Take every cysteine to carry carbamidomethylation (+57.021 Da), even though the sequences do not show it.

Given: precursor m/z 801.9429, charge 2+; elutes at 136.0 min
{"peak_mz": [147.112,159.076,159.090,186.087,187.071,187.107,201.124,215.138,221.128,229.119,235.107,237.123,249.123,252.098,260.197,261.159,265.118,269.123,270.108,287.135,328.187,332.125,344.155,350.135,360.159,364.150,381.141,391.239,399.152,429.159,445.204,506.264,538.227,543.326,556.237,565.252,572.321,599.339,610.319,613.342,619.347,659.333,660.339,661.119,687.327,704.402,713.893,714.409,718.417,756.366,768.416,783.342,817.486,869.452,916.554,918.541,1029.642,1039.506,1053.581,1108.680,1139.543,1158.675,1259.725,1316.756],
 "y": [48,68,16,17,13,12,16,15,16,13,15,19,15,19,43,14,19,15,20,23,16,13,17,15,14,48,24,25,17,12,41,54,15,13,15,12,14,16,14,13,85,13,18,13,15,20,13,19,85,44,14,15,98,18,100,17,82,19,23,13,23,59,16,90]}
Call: SAQGTELVVVLDMLK - 0.99
Modified residues: none; Elemental formula: C70H123N17O23S; Theoretical neutral mass: 1601.8698 Da; Error: +0.9 ppm; Share of listed intensity explained: 63%; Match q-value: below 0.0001; Protein's organism: Bdellovibrio bacteriovorus; Neutral mass: 1601.871 Da
Ions assigned:
147.112	y1
159.076	b2
186.087	int(QG)
201.124	int(LD-CO)
229.119	int(LD)
260.197	y2
269.123	b3-H2O
270.108	b3-NH3
287.135	b3
328.187	int(VLD)
344.155	b4
360.159	int(LDM)
391.239	y3
445.204	b5
506.264	y4
556.237	b6-H2O
619.347	y5
659.333	a7
687.327	b7
713.893	y13-H2O++
718.417	y6
817.486	y7
916.554	y8
1029.642	y9
1158.675	y10
1259.725	y11
1316.756	y12

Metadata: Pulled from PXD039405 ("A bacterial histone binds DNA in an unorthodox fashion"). Recorded for this sample: organism: Bdellovibrio bacteriovorus; material: cells; extract: whole cell extract; method: Q Exactive, HCD, 120 min gradient. The digest was prepared with trypsin. Tandem mass spectra were obtained by HCD.